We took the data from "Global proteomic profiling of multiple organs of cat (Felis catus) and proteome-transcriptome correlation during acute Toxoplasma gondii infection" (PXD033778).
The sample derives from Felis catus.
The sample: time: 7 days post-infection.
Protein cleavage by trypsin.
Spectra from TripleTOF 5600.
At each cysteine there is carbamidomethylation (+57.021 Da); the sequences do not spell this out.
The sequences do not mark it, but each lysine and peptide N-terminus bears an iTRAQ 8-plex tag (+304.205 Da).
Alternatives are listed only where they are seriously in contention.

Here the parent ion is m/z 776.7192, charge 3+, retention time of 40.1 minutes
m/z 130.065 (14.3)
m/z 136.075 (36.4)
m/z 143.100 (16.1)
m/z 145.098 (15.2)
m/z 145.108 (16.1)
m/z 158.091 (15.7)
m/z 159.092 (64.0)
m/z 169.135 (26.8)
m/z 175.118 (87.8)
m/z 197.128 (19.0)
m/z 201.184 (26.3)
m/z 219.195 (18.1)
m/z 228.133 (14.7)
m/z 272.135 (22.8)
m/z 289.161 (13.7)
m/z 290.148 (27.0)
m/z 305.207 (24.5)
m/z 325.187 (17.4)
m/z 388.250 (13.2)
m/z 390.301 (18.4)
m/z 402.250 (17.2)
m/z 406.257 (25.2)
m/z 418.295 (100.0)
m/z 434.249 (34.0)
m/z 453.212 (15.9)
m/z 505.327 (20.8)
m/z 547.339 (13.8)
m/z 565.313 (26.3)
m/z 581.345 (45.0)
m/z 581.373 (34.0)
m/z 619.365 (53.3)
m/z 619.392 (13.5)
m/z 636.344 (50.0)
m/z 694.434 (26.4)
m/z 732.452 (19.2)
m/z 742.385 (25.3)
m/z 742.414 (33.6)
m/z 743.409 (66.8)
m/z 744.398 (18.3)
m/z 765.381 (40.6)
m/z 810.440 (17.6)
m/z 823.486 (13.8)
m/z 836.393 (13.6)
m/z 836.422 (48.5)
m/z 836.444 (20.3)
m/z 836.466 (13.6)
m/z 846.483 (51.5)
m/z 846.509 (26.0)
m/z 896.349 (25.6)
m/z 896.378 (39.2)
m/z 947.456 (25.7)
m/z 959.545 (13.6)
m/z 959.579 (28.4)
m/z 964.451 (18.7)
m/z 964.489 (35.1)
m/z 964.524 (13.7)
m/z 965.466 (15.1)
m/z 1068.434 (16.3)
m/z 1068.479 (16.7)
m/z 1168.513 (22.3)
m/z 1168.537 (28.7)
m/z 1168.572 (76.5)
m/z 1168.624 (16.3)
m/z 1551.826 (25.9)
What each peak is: 175.12: y1 +R | 290.15: y2 +D | 453.21: y3 +Y | 896.38: y7 | 1068.48: y9 +TA | 406.26: b1 +T | 505.33: b2 +V | 619.37: b3 +N | 732.45: b4 +L | 846.51: b5 +N | 959.58: b6 +L | 158.09: y1-NH3 | 272.14: y2-H2O | 136.08: Imm-Y | 159.09: Imm-W
Suggested sequence: TVNLNLWDTAGQEEYDR - high, 98%
Calculated mass: 2327.1337 Da
Precursor error: +0.9 ppm
Intensity explained: 28%
Backbone bonds with an ion: 11 of 16
Protein: Ras homolog family member G (RHOG, A0ABI7ZSG2)
Residues: 92-108
Species: Felis catus
Precursor neutral mass: 2327.136 Da
Likely interfering peptide: LYLEDDDPVQAEAYINR, 3+, precursor 776.72. Ions: 289.16: y2 | 636.34: y5 | 823.49: b4 | 836.42: y7 | 964.49: y8 | 1168.57: b7